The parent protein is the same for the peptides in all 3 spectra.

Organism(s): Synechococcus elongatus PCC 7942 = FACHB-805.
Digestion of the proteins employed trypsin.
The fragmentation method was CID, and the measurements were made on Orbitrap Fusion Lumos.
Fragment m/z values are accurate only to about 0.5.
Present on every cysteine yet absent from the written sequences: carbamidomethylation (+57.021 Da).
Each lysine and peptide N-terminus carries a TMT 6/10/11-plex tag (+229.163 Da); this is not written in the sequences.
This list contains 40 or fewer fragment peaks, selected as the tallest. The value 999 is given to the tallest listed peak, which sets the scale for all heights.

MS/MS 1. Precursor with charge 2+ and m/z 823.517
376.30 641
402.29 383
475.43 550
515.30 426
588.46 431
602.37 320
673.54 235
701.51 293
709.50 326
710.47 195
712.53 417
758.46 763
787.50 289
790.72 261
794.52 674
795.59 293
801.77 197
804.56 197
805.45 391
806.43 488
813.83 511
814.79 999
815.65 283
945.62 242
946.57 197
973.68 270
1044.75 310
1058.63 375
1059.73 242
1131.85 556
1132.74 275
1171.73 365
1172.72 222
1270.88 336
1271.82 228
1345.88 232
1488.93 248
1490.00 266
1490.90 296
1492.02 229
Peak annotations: 376.30 = y_1, 475.43 = y_2, 588.46 = y_3, 701.51 = y_4, 973.68 = y_7, 1044.75 = y_8, 1131.85 = y_9, 1345.88 = y_11, 402.29 = b_2, 515.30 = b_3, 602.37 = b_4, 673.54 = b_5, 787.50 = b_6, 945.62 = b_8, 1058.63 = b_9, 1171.73 = b_10, 1270.88 = b_11, 814.79 = prec-H2O²⁺, 1059.73 = b_9 M+1, 1132.74 = y_9 M+1, 1172.72 = b_10 M+1, 1271.82 = b_11 M+1
Assignment: ATISANSALIVK (confidence 99%)

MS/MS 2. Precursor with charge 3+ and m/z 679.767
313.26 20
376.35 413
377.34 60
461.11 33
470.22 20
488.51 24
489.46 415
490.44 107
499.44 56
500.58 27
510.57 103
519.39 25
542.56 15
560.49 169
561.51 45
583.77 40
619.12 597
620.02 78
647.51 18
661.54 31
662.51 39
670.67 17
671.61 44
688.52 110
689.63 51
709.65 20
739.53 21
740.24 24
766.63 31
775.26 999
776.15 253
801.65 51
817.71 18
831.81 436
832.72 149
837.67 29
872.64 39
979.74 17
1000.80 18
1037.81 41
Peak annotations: 376.35 = y_1, 489.46 = y_2, 560.49 = y_3, 688.52 = y_4, 801.65 = y_5, 872.64 = y_6, 1000.80 = y_7, 499.44 = b_3, 709.65 = b_5, 766.63 = b_6, 837.67 = b_7, 1037.81 = b_9, 519.39 = b_9²⁺, 619.12 = b_11²⁺, 739.53 = b_13²⁺, 775.26 = b_14²⁺, 831.81 = b_15²⁺, 671.61 = y_4-NH3, 510.57 = b_9-H2O²⁺, 377.34 = y_1 M+1, 490.44 = y_2 M+1, 561.51 = y_3 M+1, 689.63 = y_4 M+1
Assignment: LGVPIGATVQAIQAIK (confidence 99%)

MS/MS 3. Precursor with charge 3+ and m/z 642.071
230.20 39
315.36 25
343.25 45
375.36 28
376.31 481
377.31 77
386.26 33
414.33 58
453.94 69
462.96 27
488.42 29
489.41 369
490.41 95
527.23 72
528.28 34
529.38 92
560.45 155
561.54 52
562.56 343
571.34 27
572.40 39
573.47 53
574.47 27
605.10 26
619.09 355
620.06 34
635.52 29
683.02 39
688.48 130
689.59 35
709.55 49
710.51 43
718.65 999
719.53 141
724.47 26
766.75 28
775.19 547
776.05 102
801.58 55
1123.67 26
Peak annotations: 376.31 = y_1, 489.41 = y_2, 560.45 = y_3, 688.48 = y_4, 801.58 = y_5, 386.26 = b_2, 724.47 = b_6, 462.96 = b_8²⁺, 1123.67 = b_10, 562.56 = b_10²⁺, 619.09 = b_11²⁺, 683.02 = b_12²⁺, 718.65 = b_13²⁺, 775.19 = b_14²⁺, 635.52 = b_5-H2O, 453.94 = b_8-H2O²⁺, 709.55 = b_13-H2O²⁺, 377.31 = y_1 M+1, 490.41 = y_2 M+1, 561.54 = y_3 M+1, 689.59 = y_4 M+1
Assignment: GVPIGATVQAIQAIK (confidence 99%)

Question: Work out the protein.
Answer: Allophycocyanin beta chain (apcB, P06113, Synechococcus sp.).

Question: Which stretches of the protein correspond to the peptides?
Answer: ATISANSALIVK (42-53), LGVPIGATVQAIQAIK (119-134), GVPIGATVQAIQAIK (120-134).

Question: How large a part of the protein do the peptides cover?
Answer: 28/161 residues (17%).